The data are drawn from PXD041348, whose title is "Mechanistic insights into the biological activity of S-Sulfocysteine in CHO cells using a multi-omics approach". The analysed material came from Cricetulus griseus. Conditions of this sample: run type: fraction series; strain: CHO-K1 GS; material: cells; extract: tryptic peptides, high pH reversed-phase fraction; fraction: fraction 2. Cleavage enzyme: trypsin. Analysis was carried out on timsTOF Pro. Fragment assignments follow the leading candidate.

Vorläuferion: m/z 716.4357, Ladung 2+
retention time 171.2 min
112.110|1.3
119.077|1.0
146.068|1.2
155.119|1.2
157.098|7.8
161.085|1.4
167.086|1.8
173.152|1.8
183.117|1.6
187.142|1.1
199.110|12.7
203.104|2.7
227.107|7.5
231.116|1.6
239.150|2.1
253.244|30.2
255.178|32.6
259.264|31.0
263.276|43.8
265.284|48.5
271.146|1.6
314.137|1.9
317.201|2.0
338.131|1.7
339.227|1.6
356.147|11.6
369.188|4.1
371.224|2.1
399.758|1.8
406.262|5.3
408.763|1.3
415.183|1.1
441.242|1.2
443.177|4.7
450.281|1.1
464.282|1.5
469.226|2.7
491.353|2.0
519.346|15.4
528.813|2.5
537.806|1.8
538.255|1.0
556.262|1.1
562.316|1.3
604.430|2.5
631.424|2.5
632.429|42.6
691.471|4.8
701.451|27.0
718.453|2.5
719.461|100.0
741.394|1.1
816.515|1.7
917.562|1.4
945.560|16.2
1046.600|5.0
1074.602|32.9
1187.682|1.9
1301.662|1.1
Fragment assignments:
406.262	b1
519.346	b2
632.429	b3
719.461	b4
816.515	b5
945.560	b6
1074.602	b7
1187.682	b8
701.451	b4-H2O
491.353	a2
604.430	a3
691.471	a4
917.562	a6
1046.600	a7
314.137	internal SPE
356.147	internal PEE
443.177	internal SPEE
469.226	internal PEEI
Best candidate: [+304.2071]-TLLSPEEILL
Probability correct: 99%
Other contenders: none in contention
Chemical formula: C60[13C]7H115N11[15N]2O20
Theoretical neutral mass: 1430.8557 Da
Mass error: +0.8 ppm
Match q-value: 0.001
Order not fixed by the main ion series: none